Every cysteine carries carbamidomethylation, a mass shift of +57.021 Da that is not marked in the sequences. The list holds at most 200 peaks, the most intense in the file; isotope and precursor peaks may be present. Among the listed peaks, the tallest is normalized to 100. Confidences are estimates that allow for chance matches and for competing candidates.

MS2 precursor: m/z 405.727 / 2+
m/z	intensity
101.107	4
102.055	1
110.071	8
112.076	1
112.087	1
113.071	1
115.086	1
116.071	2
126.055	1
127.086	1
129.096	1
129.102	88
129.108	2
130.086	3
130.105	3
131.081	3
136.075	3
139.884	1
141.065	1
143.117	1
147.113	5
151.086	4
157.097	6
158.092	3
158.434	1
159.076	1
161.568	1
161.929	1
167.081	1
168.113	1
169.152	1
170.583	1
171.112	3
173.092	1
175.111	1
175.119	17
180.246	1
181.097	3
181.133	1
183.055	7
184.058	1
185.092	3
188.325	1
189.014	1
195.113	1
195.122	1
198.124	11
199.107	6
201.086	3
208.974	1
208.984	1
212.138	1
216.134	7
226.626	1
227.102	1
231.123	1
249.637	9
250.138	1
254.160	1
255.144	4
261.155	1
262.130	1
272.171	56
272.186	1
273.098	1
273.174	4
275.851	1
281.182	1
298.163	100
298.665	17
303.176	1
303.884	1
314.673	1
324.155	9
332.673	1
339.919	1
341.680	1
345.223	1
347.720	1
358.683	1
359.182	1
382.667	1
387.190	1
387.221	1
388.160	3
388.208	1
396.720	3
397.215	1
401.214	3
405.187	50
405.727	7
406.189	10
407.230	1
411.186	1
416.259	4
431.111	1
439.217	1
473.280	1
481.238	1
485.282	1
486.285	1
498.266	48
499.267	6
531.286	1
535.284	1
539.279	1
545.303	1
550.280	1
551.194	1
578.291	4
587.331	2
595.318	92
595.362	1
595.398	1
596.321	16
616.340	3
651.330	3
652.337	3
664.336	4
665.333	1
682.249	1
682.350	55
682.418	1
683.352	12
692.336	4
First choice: KSPPEPR [99%]
Mods: none
Formula: C35H59N11O11
Theoretical neutral mass: 809.4396 Da
Matched intensity: 65%
Bonds covered: 6 of 6
Residues whose order the peaks leave open: none
Peak annotations: 298.163 [y5++] | 595.318 [y5+] | 272.171 [y2+] | 682.350 [y6+] | 498.266 [y4+] | 175.119 [y1+] | 298.665 [y5++ isotope] | 596.321 [y5+ isotope] | 683.352 [y6+ isotope] | 198.124 [b2-H2O+] | 249.637 [y4++] | 324.155 [int. PPE] | 216.134 [b2+] | 405.727 [parent++] | 199.107 [b2-NH3+] | 499.267 [y4+ isotope] | 157.097 [int. SP-CO] | 255.144 [y2-NH3+] | 664.336 [y6-H2O+] | 101.107 [a1+] | 273.174 [y2+ isotope] | 578.291 [y5-NH3+] | 185.092 [int. SP] | 158.092 [y1-NH3+] | 401.214 [y3+] | 396.720 [parent-H2O++] | 102.055 [Imm-E] | 167.081 [int. SP-H2O] | 227.102 [int. PE] | 411.186 [int. SPPE] | 397.215 [parent-NH3++] | 195.113 [int. PP] | 481.238 [y4-NH3+] | 539.279 [b5+] | 112.087 [Imm-R-NH3] | 332.673 [y6-H2O++] | 341.680 [y6++] | 250.138 [y4++ isotope] | 254.160 [y2-H2O+]

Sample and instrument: Species sampled: Homo sapiens. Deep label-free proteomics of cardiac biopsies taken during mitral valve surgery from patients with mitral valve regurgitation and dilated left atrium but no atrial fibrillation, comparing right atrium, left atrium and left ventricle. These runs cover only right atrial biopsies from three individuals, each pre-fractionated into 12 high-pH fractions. Sample conditions: material: right atrium biopsy; clinical group: mitral valve regurgitation; fraction: 2. Proteolysis: trypsin. The instrument was Q Exactive, and the fragmentation method was HCD.